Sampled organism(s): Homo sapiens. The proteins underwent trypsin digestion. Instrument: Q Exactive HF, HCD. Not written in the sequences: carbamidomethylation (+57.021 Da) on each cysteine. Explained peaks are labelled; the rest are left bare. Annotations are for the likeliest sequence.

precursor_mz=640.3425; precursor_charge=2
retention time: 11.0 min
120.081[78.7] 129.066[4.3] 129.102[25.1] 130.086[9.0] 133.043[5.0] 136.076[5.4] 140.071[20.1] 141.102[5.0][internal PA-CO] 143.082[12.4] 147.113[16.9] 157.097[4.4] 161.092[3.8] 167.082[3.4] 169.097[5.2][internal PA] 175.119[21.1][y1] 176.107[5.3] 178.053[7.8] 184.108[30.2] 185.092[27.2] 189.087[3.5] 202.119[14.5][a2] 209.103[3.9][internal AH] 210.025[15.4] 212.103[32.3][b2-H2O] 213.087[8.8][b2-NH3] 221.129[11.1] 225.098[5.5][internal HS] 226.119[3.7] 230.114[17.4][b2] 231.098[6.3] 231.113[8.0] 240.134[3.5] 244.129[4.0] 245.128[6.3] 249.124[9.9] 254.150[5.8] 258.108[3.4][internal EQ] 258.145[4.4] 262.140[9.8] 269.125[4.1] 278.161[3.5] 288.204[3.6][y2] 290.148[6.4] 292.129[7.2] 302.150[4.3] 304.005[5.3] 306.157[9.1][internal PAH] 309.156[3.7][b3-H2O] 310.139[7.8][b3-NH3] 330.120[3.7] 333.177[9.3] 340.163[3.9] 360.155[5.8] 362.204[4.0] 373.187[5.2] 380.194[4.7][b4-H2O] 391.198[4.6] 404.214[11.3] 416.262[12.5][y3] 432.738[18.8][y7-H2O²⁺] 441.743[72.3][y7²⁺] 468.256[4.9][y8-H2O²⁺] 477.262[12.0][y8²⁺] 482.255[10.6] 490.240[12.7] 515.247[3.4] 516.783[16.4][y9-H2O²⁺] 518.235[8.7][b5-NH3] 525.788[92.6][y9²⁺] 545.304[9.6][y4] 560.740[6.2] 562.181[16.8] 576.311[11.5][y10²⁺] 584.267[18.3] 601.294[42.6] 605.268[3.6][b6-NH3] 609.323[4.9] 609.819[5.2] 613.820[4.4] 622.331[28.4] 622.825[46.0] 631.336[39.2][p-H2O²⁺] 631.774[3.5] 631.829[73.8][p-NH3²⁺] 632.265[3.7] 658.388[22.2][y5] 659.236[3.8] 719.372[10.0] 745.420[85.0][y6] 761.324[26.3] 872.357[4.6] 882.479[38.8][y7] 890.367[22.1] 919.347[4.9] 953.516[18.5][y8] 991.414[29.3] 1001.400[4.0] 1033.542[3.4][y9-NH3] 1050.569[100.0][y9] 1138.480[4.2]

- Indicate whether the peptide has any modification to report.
  No reportable modification.

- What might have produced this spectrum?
  QTPAHSLEQLR [99%]

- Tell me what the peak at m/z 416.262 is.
  mz=416.262; ion=y3; description=the last 3 residues (QLR), charge 1+

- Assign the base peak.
  Identity of m/z 1050.569: y9 - the last 9 residues (PAHSLEQLR), charge 1+.